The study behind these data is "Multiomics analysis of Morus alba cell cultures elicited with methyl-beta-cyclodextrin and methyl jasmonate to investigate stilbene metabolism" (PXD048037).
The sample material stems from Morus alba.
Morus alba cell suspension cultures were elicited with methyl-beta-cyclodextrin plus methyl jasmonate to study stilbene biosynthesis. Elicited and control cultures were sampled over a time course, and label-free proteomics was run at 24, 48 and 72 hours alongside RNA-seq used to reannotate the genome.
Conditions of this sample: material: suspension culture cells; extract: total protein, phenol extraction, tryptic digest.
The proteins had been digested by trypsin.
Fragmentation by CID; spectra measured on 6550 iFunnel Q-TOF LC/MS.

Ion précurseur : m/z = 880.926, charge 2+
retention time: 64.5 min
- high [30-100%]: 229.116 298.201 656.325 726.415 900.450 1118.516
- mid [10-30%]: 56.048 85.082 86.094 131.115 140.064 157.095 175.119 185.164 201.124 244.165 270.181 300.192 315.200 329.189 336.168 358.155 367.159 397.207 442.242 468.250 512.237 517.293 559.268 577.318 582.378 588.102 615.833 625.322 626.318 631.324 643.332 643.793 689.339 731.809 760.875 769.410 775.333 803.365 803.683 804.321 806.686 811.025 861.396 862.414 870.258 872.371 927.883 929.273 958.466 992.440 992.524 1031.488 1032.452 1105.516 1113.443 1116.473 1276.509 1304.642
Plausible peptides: {"VEVESVSMMIPEDAPK": "99%"}
Modified residues: none; Calculated mass: 1759.8372 Da; Matched intensity: 37%; Bond coverage: 10 of 15; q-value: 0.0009; From protein: Putative G3BP-like protein (L484_021031, W9QR06); Location: 219-234; Termini: one end was not made by the enzyme; Residues whose order the peaks leave open: V1-E2, V3-E4, S5-V6, E12-D13, P15-K16
Identified fragments: immonium L/I at 86.094 | a2 at 201.124 | b2 at 229.116 | y2 at 244.165 | a3 at 300.192 | y3 at 315.200 | y5 at 559.268 | b6-H2O at 625.322 | b6 at 643.332 | y6 at 656.325 | y7 at 769.410 | b8 at 861.396 | y8 at 900.450 | b9 at 992.440 | y9 at 1031.488 | b10 at 1105.516 | y10 at 1118.516 | y12 at 1304.642